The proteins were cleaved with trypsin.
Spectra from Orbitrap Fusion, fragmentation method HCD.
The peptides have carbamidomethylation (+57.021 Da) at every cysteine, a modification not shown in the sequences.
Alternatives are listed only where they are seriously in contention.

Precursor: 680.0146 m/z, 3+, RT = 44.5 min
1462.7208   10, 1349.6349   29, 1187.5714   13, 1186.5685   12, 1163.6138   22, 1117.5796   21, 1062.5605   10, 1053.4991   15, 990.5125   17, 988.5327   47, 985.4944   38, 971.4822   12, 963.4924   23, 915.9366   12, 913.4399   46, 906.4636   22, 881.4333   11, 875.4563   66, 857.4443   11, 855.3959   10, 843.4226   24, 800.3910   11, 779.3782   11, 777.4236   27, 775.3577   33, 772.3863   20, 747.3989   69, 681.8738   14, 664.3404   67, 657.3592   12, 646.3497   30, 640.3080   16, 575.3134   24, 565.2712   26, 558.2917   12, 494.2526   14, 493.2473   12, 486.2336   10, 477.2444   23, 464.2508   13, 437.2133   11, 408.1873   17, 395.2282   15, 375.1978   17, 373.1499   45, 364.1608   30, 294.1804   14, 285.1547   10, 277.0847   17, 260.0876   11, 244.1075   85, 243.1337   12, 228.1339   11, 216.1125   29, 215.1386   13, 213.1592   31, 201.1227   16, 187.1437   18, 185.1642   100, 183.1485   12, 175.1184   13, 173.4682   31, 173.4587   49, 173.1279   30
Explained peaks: 185.16 = a2; 213.16 = b2; 294.18 = y2; 364.16 = int. PEH; 395.23 = y3; 477.24 = int. PEHI; 558.29 = y4; 640.31 = int. PEHIY; 657.36 = y5; 772.39 = y6; 800.39 = y13++; 843.42 = y7; 913.44 = y15++; 971.48 = y8; 1186.57 = y10; 1187.57 = y10 13C; 1349.63 = y11; 1462.72 = y12
Interpretation: IVPEHIYSQQADVYTFK - 0.99
PTMs: none; Chemical formula: C95H140N22O28; Calculated mass: 2037.0207 Da; Share of listed intensity explained: 28%; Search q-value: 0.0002; Observed mass: 2037.022 Da
Probably co-isolated: HGLEQVIEM(+15.99)PLNADEQAK [z=3] - 437.21 = b4; 565.27 = b5; 664.34 = b6; 775.36 = y7; 777.42 = b7; 906.46 = b8; 985.49 = y9; 1053.50 = b9